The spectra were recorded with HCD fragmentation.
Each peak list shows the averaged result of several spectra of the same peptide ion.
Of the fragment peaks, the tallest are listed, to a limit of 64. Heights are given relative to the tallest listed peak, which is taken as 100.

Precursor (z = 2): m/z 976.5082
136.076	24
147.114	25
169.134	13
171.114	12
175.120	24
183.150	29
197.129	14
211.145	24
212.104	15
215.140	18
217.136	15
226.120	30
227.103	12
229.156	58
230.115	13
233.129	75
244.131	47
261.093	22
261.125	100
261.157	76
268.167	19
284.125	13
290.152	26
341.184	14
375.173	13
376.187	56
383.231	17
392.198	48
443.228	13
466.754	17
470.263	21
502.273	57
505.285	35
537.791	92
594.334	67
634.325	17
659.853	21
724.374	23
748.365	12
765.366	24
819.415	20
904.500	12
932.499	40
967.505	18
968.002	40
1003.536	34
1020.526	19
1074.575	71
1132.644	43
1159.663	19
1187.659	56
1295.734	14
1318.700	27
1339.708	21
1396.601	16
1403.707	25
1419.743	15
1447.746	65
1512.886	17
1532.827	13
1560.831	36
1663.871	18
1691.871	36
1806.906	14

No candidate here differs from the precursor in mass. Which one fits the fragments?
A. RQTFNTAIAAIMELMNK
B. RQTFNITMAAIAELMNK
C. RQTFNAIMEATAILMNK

RQTFNTAIAAIMELMNK, choice A. Matching the b and y ions to the spectrum gives 23 for A, 12 for B and 9 for C.

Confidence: 0.99
Matched peaks: {"147.114": "y1", "212.104": "int(QT-18)", "230.115": "int(QT)", "244.131": "y2-17", "261.093": "int(ME)", "261.157": "y2", "375.173": "y3-17", "392.198": "y3", "466.754": "b8^2+", "502.273": "b9^2+", "505.285": "y4", "537.791": "b10^2+", "594.334": "b11^2+", "634.325": "y5", "659.853": "b12^2+", "724.374": "b13^2+", "765.366": "y6", "819.415": "b7", "904.500": "a8", "932.499": "b8", "967.505": "precursor-18^2+", "968.002": "precursor-17^2+", "1003.536": "b9", "1020.526": "y9", "1074.575": "b10", "1159.663": "a11", "1187.659": "b11", "1318.700": "b12", "1419.743": "y13", "1447.746": "b13", "1532.827": "a14", "1560.831": "b14", "1663.871": "a15", "1691.871": "b15"}